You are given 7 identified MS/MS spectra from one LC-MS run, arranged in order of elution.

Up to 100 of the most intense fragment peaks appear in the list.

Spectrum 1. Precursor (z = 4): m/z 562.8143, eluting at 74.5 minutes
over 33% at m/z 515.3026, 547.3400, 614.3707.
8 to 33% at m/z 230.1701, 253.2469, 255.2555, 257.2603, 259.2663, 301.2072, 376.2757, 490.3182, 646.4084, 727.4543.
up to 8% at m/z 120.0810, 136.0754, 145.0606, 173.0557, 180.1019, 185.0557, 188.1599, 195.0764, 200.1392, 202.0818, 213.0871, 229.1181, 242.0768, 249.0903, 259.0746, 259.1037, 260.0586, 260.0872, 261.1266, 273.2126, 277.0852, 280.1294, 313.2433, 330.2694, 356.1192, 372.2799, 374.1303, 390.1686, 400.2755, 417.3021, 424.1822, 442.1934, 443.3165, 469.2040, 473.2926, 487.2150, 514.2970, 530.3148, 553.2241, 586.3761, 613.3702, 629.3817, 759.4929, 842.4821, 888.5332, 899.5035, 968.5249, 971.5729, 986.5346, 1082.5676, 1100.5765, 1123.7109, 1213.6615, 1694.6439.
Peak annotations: 376.28 = y1 +K[TMT6plex]; 490.32 = y2 +N; 547.34 = y3 +G; 646.41 = y4 +V; 759.49 = y5 +L; 888.53 = y6 +E; 301.21 = b1 +[TMT6plex]-A; 400.28 = b2 +V; 515.30 = b3 +D; 614.37 = b4 +V; 727.45 = b5 +L; 842.48 = b6 +D; 899.50 = b7 +G; 986.53 = b8 +S; 1100.58 = b9 +N; 1213.66 = b10 +I; 473.29 = y2-17; 530.31 = y3-17; 629.38 = y4-17; 971.57 = y7-64; 968.52 = b8-18; 1082.57 = b9-18; 273.21 = a1; 372.28 = a2; 586.38 = a4; 145.06 = int(GS); 173.06 = int(DG); 202.08 = int(SN); 229.12 = int(LD); 242.08 = int(DGS-18); 249.09 = int(M[Oxidation]E-28); 259.07 = int(M[Oxidation]E-18); 259.10 = int(GSN); 260.09 = int(DGS); 261.13 = int(IM[Oxidation]); 277.09 = int(M[Oxidation]E); 374.13 = int(DGSN); 390.17 = int(IM[Oxidation]E); 230.17 = whole tag
Assignment: [TMT6plex]-AVDVLDGSNIM[Oxidation]ELVGNK[TMT6plex]
Conf.: confident, 99%

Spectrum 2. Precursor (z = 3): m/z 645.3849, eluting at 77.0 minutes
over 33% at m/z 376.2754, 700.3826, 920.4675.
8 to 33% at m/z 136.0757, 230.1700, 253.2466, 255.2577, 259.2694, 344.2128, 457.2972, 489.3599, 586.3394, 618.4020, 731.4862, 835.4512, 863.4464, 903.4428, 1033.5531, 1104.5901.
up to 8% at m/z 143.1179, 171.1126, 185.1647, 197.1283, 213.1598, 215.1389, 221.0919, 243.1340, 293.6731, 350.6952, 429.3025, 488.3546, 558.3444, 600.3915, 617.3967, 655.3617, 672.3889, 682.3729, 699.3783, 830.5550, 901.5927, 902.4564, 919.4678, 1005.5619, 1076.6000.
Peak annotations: 376.28 = y1 +K[TMT6plex]; 489.36 = y2 +I; 618.40 = y3 +E; 731.49 = y4 +L; 830.56 = y5 +V; 901.59 = y6 +A; 344.21 = b1 +[TMT6plex]-N; 457.30 = b2 +I; 586.34 = b3 +E; 700.38 = b4 +N; 863.45 = b5 +Y; 920.47 = b6 +G; 1033.55 = b7 +L; 1104.59 = b8 +A; 600.39 = y3-18; 682.37 = b4-18; 902.46 = b6-18; 903.44 = b6-17; 429.30 = a2; 558.34 = a3; 672.39 = a4; 835.45 = a5; 1005.56 = a7; 1076.60 = a8; 143.12 = int(GL-28); 171.11 = int(GL); 185.16 = int(VL-28); 213.16 = int(VL); 215.14 = int(IE-28); 221.09 = int(YG); 243.13 = int(IE); 136.08 = imm. Y; 230.17 = whole tag
Assignment: [TMT6plex]-NIENYGLAVLEIK[TMT6plex]
Conf.: confident, 99%

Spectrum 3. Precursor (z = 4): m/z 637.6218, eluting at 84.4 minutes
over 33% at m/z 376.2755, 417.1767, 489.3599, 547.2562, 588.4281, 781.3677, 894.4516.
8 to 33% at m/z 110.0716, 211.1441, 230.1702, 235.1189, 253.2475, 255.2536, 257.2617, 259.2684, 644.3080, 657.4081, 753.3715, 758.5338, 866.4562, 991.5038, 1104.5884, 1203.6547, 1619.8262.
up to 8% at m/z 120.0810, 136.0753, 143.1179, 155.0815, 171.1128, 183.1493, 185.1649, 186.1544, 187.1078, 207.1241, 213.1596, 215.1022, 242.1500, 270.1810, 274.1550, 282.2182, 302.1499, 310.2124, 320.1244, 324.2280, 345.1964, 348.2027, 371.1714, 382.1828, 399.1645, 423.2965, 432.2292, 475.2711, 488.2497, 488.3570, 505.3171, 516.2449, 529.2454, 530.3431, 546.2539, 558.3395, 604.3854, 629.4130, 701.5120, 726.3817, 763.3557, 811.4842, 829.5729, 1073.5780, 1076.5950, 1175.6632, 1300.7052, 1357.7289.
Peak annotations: 376.28 = y1 +K[TMT6plex]; 489.36 = y2 +I; 588.43 = y3 +V; 701.51 = y4 +I; 758.53 = y5 +G; 829.57 = y6 +A; 345.20 = b1 +[TMT6plex]-D; 432.23 = b2 +S; 547.26 = b3 +D; 644.31 = b4 +P; 781.37 = b5 +H; 894.45 = b6 +L; 991.50 = b7 +P; 1104.59 = b8 +I; 1203.65 = b9 +V; 1300.71 = b10 +P; 1357.73 = b11 +G; 1619.83 = b13 +FD; 529.25 = b3-18; 763.36 = b5-18; 382.18 = b5-18^2; 753.37 = a5; 866.46 = a6; 1076.60 = a8; 1175.66 = a9; 143.12 = int(VA-28); 155.08 = int(PG); 171.11 = int(VA); 183.15 = int(LP-28); 185.16 = int(IV-28); 187.11 = int(DV-28); 207.12 = int(PH-28); 211.14 = int(LP); 213.16 = int(IV); 215.10 = int(DV); 235.12 = int(PH); 242.15 = int(AGI); 270.18 = int(GIV); 302.15 = int(PGF); 310.21 = int(PIV); 320.12 = int(GFD); 324.23 = int(LPI); 348.20 = int(PHL); 417.18 = int(PGFD); 423.30 = int(LPIV); 516.24 = int(PGFDV); 558.34 = int(PHLPI); 657.41 = int(PHLPIV); 110.07 = imm. H; 120.08 = imm. F; 230.17 = whole tag
Assignment: [TMT6plex]-DSDPHLPIVPGFDVAGIVIK[TMT6plex]
Conf.: confident, 99%

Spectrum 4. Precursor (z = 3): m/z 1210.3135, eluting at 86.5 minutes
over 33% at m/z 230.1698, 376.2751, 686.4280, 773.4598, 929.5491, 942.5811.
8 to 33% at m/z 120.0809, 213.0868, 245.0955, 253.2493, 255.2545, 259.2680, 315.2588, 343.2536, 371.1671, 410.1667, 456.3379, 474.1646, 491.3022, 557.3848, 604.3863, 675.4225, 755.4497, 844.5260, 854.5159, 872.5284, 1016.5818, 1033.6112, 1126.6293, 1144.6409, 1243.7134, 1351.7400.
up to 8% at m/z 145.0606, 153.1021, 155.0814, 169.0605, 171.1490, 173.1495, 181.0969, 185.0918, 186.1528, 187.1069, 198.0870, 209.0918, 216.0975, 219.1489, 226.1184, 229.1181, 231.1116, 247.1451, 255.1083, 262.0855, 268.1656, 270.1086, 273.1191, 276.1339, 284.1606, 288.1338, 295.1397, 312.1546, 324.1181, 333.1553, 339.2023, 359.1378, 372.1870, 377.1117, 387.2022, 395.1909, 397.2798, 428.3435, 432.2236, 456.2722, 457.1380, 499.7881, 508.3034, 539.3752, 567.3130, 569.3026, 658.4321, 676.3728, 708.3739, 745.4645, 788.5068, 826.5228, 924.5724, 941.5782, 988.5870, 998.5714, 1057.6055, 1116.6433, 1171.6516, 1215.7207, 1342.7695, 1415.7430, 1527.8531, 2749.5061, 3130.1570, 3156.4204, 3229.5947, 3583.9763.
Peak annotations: 376.28 = y1 +K[TMT6plex]; 491.30 = y2 +D; 604.39 = y3 +L; 675.42 = y4 +A; 788.51 = y5 +L; 942.58 = y7 +PG; 1057.61 = y8 +D; 1171.65 = y9 +N; 1415.74 = y11 +PM[Oxidation]; 708.37 = y11^2; 343.25 = b1 +[TMT6plex]-L; 456.34 = b2 +I; 557.38 = b3 +T; 686.43 = b4 +E; 773.46 = b5 +S; 872.53 = b6 +V; 929.55 = b7 +G; 1016.58 = b8 +S; 1144.64 = b9 +Q; 1243.71 = b10 +V; 1342.77 = b11 +V; 1527.85 = b13 +GQ; 924.57 = y7-18; 1351.74 = y11-64; 676.37 = y11-64^2; 539.38 = b3-18; 755.45 = b5-18; 854.52 = b6-18; 998.57 = b8-18; 1126.63 = b9-18; 315.26 = a1; 428.34 = a2; 658.43 = a4; 745.46 = a5; 988.59 = a8; 1116.64 = a9; 1215.72 = a10; 145.06 = int(GS); 155.08 = int(PG); 185.09 = int(PD-28); 187.11 = int(SV); 198.09 = int(SQ-18); 213.09 = int(PD); 216.10 = int(SQ); 219.15 = int(FV-28); 229.12 = int(VE); 245.10 = int(PM[Oxidation]); 247.15 = int(FV); 255.11 = int(GSQ-18); 262.09 = int(M[Oxidation]N); 268.17 = int(PGL); 270.11 = int(DPG); 273.12 = int(GSQ); 276.13 = int(QF); 312.15 = int(PDV); 333.16 = int(GQF); 339.20 = int(PGLA); 359.14 = int(PM[Oxidation]N); 372.19 = int(VGSQ); 377.11 = int(M[Oxidation]ND); 432.22 = int(VGQF); 474.16 = int(PM[Oxidation]ND); 567.31 = int(PGLALD); 120.08 = imm. F; 230.17 = whole tag
Assignment: [TMT6plex]-LITESVGSQVVGQFVEPDVPM[Oxidation]NDPGLALDK[TMT6plex]
Conf.: confident, 99%

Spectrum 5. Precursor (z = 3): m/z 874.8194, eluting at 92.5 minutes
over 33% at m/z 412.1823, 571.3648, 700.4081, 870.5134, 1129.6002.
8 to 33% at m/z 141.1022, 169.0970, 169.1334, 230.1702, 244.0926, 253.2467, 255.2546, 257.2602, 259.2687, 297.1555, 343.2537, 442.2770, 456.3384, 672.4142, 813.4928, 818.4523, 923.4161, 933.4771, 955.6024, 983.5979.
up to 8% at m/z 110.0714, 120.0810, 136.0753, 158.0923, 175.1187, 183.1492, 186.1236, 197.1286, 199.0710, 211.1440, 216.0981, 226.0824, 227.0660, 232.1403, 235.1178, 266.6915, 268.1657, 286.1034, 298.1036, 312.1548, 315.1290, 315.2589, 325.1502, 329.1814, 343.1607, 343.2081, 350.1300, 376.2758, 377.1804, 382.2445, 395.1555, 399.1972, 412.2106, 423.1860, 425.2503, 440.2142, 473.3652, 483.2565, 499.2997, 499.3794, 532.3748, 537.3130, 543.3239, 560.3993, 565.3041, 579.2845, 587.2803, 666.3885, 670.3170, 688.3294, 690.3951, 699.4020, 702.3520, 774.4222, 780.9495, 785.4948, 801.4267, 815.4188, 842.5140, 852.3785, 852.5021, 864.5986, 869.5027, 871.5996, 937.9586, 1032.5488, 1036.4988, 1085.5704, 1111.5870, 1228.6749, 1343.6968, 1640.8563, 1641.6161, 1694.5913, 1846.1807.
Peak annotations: 175.12 = y1 +R; 232.14 = y2 +G; 442.28 = y4 +PL; 543.32 = y5 +T; 690.40 = y6 +F; 818.45 = y7 +Q; 933.48 = y8 +D; 1032.55 = y9 +V; 1129.60 = y10 +P; 565.30 = y10^2; 1228.67 = y11 +V; 1343.70 = y12 +D; 343.25 = b1 +[TMT6plex]-L; 456.34 = b2 +L; 571.36 = b3 +D; 700.41 = b4 +E; 813.49 = b5 +L; 870.51 = b6 +G; 983.60 = b7 +I; 158.09 = y1-17; 425.25 = y4-17; 801.43 = y7-17; 1111.59 = y10-18; 852.50 = b6-18; 315.26 = a1; 672.41 = a4; 785.49 = a5; 842.51 = a6; 955.60 = a7; 141.10 = int(PA-28); 169.10 = int(PA); 169.13 = int(VP-28); 183.15 = int(IP-28); 197.13 = int(VP); 211.14 = int(IP); 216.10 = int(QD-28); 244.09 = int(QD); 268.17 = int(GIP); 297.16 = int(PAQ); 312.15 = int(DVP); 315.13 = int(AQD); 343.16 = int(QDV); 377.18 = int(QFT); 412.18 = int(PAQD); 440.21 = int(QDVP); 587.28 = int(PVDQF); 688.33 = int(PVDQFT); 120.08 = imm. F; 230.17 = whole tag
Assignment: [TMT6plex]-LLDELGIPAQDVPVDQFTPLGR
Conf.: confident, 99%

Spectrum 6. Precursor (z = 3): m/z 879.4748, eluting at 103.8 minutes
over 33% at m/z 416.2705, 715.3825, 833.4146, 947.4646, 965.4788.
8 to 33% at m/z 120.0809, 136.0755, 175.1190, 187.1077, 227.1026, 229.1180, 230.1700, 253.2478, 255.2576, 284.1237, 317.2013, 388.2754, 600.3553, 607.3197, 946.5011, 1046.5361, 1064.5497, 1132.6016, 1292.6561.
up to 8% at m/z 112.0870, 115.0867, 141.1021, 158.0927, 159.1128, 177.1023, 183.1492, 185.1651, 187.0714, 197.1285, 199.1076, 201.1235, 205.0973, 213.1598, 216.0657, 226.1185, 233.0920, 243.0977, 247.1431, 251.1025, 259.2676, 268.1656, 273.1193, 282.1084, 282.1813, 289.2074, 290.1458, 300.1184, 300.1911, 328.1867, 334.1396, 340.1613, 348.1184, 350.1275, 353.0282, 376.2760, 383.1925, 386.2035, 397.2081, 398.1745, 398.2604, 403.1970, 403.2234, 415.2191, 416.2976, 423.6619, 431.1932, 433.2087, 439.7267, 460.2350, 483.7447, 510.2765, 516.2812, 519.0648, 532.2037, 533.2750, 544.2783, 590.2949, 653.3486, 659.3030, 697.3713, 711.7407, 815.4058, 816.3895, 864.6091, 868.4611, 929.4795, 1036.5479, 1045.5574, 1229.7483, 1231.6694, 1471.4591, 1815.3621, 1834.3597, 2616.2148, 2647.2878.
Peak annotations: 175.12 = y1 +R; 290.15 = y2 +D; 607.32 = y5 +GFL; 833.41 = y7 +PE; 946.50 = y8 +L; 1132.60 = y10 +SV; 1231.67 = y11 +V; 317.20 = b1 +[TMT6plex]-S; 416.27 = b2 +V; 600.36 = b4 +PS; 715.38 = b5 +D; 965.48 = b7 +YS; 1064.55 = b8 +V; 1292.66 = b10 +LD; 158.09 = y1-17; 273.12 = y2-17; 386.20 = y3-17; 533.28 = y4-17; 590.29 = y5-17; 815.41 = y7-18; 816.39 = y7-17; 929.48 = y8-17; 398.26 = b2-18; 697.37 = b5-18; 947.46 = b7-18; 1046.54 = b8-18; 289.21 = a1; 388.28 = a2; 1036.55 = a8; 159.11 = int(SV-28); 177.10 = int(GF-28); 185.17 = int(VL-28); 187.07 = int(EG); 187.11 = int(SV); 197.13 = int(VP); 199.11 = int(PE-28); 201.12 = int(LD-28); 205.10 = int(GF); 213.16 = int(VL); 227.10 = int(PE); 229.12 = int(LD); 233.09 = int(YS-18); 251.10 = int(YS); 282.11 = int(PSD-18); 282.18 = int(SVL-18); 284.12 = int(PEG); 300.12 = int(PSD); 300.19 = int(SVL); 328.19 = int(VLD); 334.14 = int(EGF); 397.21 = int(LPEG); 415.22 = int(SVLD); 431.19 = int(PEGF); 433.21 = int(GFLD); 544.28 = int(PEGFL); 659.30 = int(PEGFLD); 112.09 = imm. R-17; 120.08 = imm. F; 136.08 = imm. Y; 230.17 = whole tag
Assignment: [TMT6plex]-SVPSDYSVLDLVSVLPEGFLDR
Conf.: confident, 99%

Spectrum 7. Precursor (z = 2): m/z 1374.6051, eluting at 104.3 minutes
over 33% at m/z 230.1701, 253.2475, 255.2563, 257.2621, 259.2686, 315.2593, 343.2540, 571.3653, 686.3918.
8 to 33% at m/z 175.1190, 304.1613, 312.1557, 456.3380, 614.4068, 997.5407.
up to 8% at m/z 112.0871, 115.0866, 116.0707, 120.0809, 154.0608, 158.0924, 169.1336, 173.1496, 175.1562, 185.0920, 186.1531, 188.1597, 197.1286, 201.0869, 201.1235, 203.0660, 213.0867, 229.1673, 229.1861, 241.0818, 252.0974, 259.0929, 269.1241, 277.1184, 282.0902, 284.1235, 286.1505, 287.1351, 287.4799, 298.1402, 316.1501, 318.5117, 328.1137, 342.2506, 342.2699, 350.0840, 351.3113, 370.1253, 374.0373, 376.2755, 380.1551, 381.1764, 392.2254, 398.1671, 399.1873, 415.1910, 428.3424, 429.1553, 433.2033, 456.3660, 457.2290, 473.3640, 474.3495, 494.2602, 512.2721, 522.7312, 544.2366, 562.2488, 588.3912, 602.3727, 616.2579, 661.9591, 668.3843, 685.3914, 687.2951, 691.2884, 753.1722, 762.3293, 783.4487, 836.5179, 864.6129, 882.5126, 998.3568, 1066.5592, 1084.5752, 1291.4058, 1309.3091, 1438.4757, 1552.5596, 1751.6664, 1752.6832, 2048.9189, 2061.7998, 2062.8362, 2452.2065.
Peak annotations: 175.12 = y1 +R; 304.16 = y2 +E; 433.20 = y3 +E; 562.25 = y4 +E; 691.29 = y5 +E; 762.33 = y6 +A; 998.36 = y8 +SC[+45.9877]; 1291.41 = y11 +GC[+45.9877]S; 1438.48 = y12 +F; 1751.67 = y15 +SII; 2062.84 = y18 +PVD; 343.25 = b1 +[+229.1629]-L; 456.34 = b2 +L; 571.37 = b3 +D; 686.39 = b4 +D; 783.45 = b5 +P; 882.51 = b6 +V; 997.54 = b7 +D; 1084.58 = b8 +S; 158.09 = y1-17; 286.15 = y2-18; 287.14 = y2-17; 415.19 = y3-18; 544.24 = y4-18; 668.38 = b4-18; 1066.56 = b8-18; 315.26 = a1; 428.34 = a2; 169.13 = int(PV-28); 185.09 = int(DP-28); 197.13 = int(PV); 201.09 = int(AE); 201.12 = int(SI); 203.07 = int(DS); 213.09 = int(DP); 241.08 = int(EE-18); 259.09 = int(EE); 298.14 = int(DSI-18); 312.16 = int(DPV); 316.15 = int(DSI); 328.11 = int(DDP); 350.08 = int(C[+45.9877]AE); 399.19 = int(PVDS); 512.27 = int(PVDSI); 112.09 = imm. R-17; 120.08 = imm. F; 230.17 = whole tag; 1752.68 = y15 13C
Assignment: [+229.1629]-LLDDPVDSIIFGC[+45.9877]SSC[+45.9877]AEEEER
Conf.: probable, 90%

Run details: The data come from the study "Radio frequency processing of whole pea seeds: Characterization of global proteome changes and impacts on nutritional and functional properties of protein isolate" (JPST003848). The analysed material came from Lathyrus oleraceus subsp. oleraceus. Recorded for this sample: material: seed protein isolate. Peptides were produced with trypsin as the protease. Data acquired on Q Exactive.